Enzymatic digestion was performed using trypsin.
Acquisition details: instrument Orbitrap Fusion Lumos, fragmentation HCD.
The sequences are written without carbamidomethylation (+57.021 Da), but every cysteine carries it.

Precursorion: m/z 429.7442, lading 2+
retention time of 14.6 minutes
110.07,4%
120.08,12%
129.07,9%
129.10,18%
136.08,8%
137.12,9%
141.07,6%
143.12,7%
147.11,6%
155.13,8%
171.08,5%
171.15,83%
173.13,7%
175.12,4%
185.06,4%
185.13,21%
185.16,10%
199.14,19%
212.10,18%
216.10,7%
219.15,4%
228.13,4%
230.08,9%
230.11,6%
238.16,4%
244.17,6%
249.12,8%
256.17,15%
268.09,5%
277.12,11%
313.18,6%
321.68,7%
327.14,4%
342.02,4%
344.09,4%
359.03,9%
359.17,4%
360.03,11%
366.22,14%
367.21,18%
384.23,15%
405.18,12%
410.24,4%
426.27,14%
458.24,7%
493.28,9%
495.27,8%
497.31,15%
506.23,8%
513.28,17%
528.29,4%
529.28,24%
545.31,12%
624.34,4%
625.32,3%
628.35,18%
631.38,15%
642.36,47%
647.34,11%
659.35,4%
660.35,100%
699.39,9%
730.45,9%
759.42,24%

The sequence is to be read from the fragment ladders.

Precursor record: m/z 429.7442 | charge 2+ | neutral mass 857.474 Da.

The y series goes from the C-terminus, and its starting value is water plus a proton (19.018):
y1 155.13: +136.11 = K(+8.01)
y2 256.17: +101.04 = T
y3 384.23: +128.06 = Q
y4 513.28: +129.05 = E
y5 660.35: +147.07 = F
y6 759.42: +99.07 = V
Gap between the last y ion and the whole peptide (MH+): 99.06 = V

Result: VVFEQTK(+8.01), 857.474 Da (calculated).

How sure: secure
Peaks accounted for:
* 155.13 = y1
* 256.17 = y2
* 384.23 = y3
* 513.28 = y4
* 660.35 = y5
* 759.42 = y6
* 199.14 = b2
* 137.12 = y1-H2O
* 238.16 = y2-H2O
* 366.22 = y3-H2O
* 367.21 = y3-NH3
* 495.27 = y4-H2O
* 171.15 = a2
* 212.10 = internal QT-H2O
* 230.11 = internal QT
* 249.12 = internal FE-CO
* 277.12 = internal FE
* 405.18 = internal FEQ
* 506.23 = internal FEQT
* 120.08 = imm F